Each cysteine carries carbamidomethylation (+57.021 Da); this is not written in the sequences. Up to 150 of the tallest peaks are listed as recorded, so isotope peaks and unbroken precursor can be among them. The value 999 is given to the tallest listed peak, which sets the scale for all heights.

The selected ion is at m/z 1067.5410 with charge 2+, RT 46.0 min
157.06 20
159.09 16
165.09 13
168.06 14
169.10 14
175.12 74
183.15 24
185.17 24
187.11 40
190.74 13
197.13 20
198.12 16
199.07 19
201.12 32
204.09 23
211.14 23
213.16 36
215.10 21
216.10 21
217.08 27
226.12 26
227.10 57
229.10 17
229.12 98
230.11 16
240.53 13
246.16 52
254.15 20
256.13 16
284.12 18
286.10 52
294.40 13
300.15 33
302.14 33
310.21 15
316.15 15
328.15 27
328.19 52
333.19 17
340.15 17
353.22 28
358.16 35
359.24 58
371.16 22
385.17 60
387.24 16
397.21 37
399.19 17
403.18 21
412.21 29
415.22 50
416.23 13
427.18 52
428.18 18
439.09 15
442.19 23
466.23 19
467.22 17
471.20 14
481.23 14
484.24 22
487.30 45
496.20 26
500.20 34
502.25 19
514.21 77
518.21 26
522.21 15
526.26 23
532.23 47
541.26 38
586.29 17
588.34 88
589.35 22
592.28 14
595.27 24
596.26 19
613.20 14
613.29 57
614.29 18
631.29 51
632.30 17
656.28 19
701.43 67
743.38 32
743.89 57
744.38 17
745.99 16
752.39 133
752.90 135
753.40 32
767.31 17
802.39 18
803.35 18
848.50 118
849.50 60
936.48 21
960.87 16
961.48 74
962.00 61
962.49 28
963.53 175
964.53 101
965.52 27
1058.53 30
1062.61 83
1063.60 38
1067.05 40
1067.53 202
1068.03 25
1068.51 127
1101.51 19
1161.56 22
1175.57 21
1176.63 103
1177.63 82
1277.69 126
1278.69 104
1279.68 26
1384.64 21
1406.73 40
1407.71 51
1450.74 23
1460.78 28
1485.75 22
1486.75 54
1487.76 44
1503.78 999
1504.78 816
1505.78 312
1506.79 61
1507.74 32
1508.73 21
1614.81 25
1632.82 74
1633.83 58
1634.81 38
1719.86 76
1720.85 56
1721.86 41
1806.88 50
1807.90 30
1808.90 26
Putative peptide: LDVSSEPETNVDFLTQLAR (prob. 0.99)
Modifications: none; Formula: C92H148N24O34; Cleavages seen: 17 of 18; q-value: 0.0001; Observed mass: 2133.067 Da
Ions assigned: 175.12 y1, 246.16 y2, 359.24 y3, 487.30 y4, 588.34 y5, 701.43 y6, 848.50 y7, 963.53 y8, 1062.61 y9, 1176.63 y10, 1277.69 y11, 1406.73 y12, 1503.78 y13, 752.39 y13++, 1632.82 y14, 1719.86 y15, 1806.88 y16, 229.12 b2, 328.19 b3, 415.22 b4, 502.25 b5, 631.29 b6, 1485.75 y13-H2O, 1486.75 y13-NH3, 743.38 y13-H2O++, 1614.81 y14-H2O, 397.21 b4-H2O, 484.24 b5-H2O, 613.29 b6-H2O, 201.12 a2, 1058.53 p-H2O++, 1067.53 p++, 169.10 internal VS-H2O, 187.11 internal VS, 199.07 internal SE-H2O, 215.10 internal DV, 216.10 internal TN, 217.08 internal SE, 227.10 internal EP, 230.11 internal TQ, 284.12 internal DVS-H2O, 302.14 internal DVS, 328.15 internal PET, 403.18 internal VSSE, 541.26 internal PETNV, 416.23 b4 M+1, 589.35 y5 M+1, 614.29 b6-H2O M+1, 632.30 b6 M+1, 752.90 y13++ M+1, 753.40 y13++ M+2, 849.50 y7 M+1, 964.53 y8 M+1, 965.52 y8 M+2, 1063.60 y9 M+1, 1068.03 p++ M+1, 1177.63 y10 M+1, 1278.69 y11 M+1, 1487.76 y13-NH3 M+1, 1504.78 y13 M+1, 1505.78 y13 M+2, 1506.79 y13 M+3, 1633.83 y14 M+1, 1720.85 y15 M+1, 1721.86 y15 M+2

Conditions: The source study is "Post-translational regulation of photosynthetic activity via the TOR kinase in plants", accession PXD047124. Taxonomy: Nicotiana benthamiana. Conditions of this sample: material: leaf; treatment: biotin labelling; time: 2 h; extract: streptavidin enrichment of biotinylated proteins. The peptides result from digestion with trypsin. Which instrument and fragmentation? Q Exactive and HCD.